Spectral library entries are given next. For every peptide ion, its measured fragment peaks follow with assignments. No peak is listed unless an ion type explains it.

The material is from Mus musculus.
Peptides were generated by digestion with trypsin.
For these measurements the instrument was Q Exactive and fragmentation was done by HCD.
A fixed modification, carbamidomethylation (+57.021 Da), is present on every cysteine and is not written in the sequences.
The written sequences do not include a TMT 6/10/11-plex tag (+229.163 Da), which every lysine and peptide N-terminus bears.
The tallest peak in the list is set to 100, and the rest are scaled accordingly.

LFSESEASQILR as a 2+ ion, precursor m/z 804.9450
(102.056 9) (immonium E)
(120.081 9) (immonium F)
(158.093 7) (y1-NH3)
(175.119 32) (y1)
(230.171 100) (cleaved tag)
(315.260 17) (a1)
(343.255 21) (b1)
(490.323 7) (b2)
(577.356 5) (b3)
(687.414 9) (y6)
(706.397 6) (b4)
(903.489 8) (y8)
(922.473 7) (b6)
(993.510 5) (b7)
(1266.633 10) (y11)
Match confidence: confident

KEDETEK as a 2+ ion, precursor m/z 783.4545
(230.170 100) (cleaved tag)
(505.319 38) (y2)
(587.428 27) (b1)
(716.471 13) (b2)
(735.408 44) (y4)
(774.448 10) (prec-H2O 2+)
(831.498 65) (b3)
(850.434 13) (y5)
(979.478 14) (y6)
(1061.589 15) (b5)
Match confidence: probable

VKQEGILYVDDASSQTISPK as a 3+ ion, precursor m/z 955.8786
(136.076 8) (immonium Y)
(230.170 37) (cleaved tag)
(301.244 3) (a1)
(329.239 5) (b1)
(376.276 52) (y1)
(407.782 5) (b3 2+)
(472.301 16) (b4 2+)
(473.329 100) (y2)
(500.814 44) (b5 2+)
(542.351 7) (y3-H2O)
(557.356 57) (b6 2+)
(560.361 43) (y3)
(613.898 72) (b7 2+)
(673.444 15) (y4)
(686.496 4) (b2)
(695.429 32) (b8 2+)
(744.964 9) (b9 2+)
(774.493 14) (y5)
(802.477 15) (b10 2+)
(859.990 27) (b11 2+)
(885.528 4) (y6-NH3)
(895.509 6) (b12 2+)
(902.553 3) (y6)
(930.519 3) (b13-NH3 2+)
(939.023 4) (b13 2+)
(943.598 5) (b4)
(989.585 4) (y7)
(1000.620 5) (b5)
(1076.612 4) (y8)
(1085.710 5) (a6)
(1113.704 7) (b6)
(1226.790 6) (b7)
Match confidence: confident

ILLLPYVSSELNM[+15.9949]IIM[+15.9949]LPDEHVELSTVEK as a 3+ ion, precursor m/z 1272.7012
(110.072 9) (immonium H)
(230.170 68) (cleaved tag)
(233.129 10) (int PY-CO)
(261.125 16) (int PY)
(315.260 26) (a1)
(343.254 60) (b1)
(376.276 25) (y1)
(456.338 89) (b2)
(505.319 15) (y2)
(569.423 100) (b3)
(604.390 9) (y3)
(682.507 99) (b4)
(705.432 10) (y4)
(792.465 15) (y5)
(905.553 11) (y6)
(942.625 18) (b6)
(1034.596 18) (y7)
(1041.691 11) (b7)
(1133.661 8) (y8)
Match confidence: confident

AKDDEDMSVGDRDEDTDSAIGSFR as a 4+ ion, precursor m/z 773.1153
(112.087 11) (immonium R-NH3)
(120.081 32) (immonium F)
(158.092 21) (y1-NH3)
(175.119 52) (y1)
(230.170 56) (cleaved tag)
(273.213 10) (a1)
(301.207 11) (b1)
(305.161 12) (y2-NH3)
(387.250 63) (b3 2+)
(444.763 100) (b4 2+)
(449.214 9) (y4-NH3)
(466.241 26) (y4)
(509.285 20) (b5 2+)
(566.798 85) (b6 2+)
(579.324 10) (y5)
(631.639 17) (b13 3+)
(632.316 18) (b7 2+)
(666.827 22) (b8-H2O 2+)
(675.835 22) (b8 2+)
(712.996 21) (b15 3+)
(734.835 20) (y13 2+)
(737.394 79) (y7)
(785.019 11) (b17 3+)
(811.394 14) (b11 2+)
(837.711 10) (b19 3+)
(953.468 41) (y9)
Match confidence: confident

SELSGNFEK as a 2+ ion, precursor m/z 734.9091
(230.170 100) (cleaved tag)
(289.208 12) (a1)
(317.202 21) (b1)
(376.276 43) (y1)
(418.251 24) (a2)
(446.245 56) (b2)
(505.319 14) (y2)
(531.336 6) (a3)
(559.330 18) (b3)
(646.361 12) (b4)
(652.387 9) (y3)
(703.384 8) (b5)
(725.902 5) (prec-H2O 2+)
(726.395 8) (prec-NH3 2+)
(817.426 14) (b6)
(823.451 12) (y5)
(910.482 13) (y6)
(936.505 6) (a7)
(964.496 8) (b7)
(1023.568 10) (y7)
(1093.539 10) (b8)
Match confidence: confident